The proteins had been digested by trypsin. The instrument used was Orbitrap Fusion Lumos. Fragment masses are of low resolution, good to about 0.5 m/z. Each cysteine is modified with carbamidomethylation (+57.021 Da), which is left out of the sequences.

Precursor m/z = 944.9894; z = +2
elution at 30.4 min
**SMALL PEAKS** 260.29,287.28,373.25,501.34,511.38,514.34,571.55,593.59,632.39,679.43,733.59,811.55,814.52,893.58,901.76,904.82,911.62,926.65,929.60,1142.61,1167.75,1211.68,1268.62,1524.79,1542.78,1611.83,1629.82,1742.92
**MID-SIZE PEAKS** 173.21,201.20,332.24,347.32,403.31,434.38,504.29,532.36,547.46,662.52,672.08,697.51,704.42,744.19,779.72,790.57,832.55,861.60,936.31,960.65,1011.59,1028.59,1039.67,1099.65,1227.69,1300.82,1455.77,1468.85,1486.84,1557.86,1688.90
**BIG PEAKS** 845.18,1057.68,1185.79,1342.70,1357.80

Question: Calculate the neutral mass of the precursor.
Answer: 1887.964 Da, where the mass equals 2 times (m/z − 1.00728).

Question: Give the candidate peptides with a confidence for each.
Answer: SLMAEGDKPVAGADLSSLK (confidence 0.99)

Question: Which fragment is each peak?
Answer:
mz,ion
173.21,a2
201.20,b2
260.29,y2
332.24,b3
347.32,y3
403.31,b4
434.38,y4
504.29,a5
514.34,b5-H2O
532.36,b5
547.46,y5
593.59,y12²⁺
662.52,y6
679.43,y14²⁺
704.42,b7
733.59,y7
744.19,y15²⁺
779.72,y16²⁺
790.57,y8
814.52,b8-H2O
832.55,b8
845.18,y17²⁺
861.60,y9
901.76,y18²⁺
911.62,b9-H2O
929.60,b9
936.31,precursor-H2O²⁺
960.65,y10
1011.59,b10-NH3
1028.59,b10
1039.67,y11-H2O
1057.68,y11
1099.65,b11
1167.75,y12-H2O
1185.79,y12
1227.69,b13
1300.82,y13
1342.70,b14
1357.80,y14
1455.77,b15
1468.85,y15-H2O
1486.84,y15
1524.79,b16-H2O
1542.78,b16
1557.86,y16
1611.83,b17-H2O
1629.82,b17
1688.90,y17
1742.92,b18

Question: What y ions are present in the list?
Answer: y2, y3, y4, y5, y6, y7, y8, y9, y10, y11, y12, y13, y14, y15, y16, y17 and y18.